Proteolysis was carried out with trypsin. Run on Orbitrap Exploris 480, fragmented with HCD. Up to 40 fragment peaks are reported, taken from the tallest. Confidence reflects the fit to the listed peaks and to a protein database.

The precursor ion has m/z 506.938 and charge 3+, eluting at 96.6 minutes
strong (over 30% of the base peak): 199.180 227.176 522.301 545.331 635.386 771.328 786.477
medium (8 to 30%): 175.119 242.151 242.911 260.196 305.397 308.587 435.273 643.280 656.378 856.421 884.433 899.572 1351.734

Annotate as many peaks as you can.
  175.12 y1 +R
  435.27 y3 +LF
  522.30 y4 +S
  635.39 y5 +I
  643.28 b5
  771.33 b6 +Q
  884.43 b7 +I
  199.18 int. II-CO
  227.18 int. II
  242.15 int. QI

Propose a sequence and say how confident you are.
NNREEQIISLFR
Probability correct: 0.99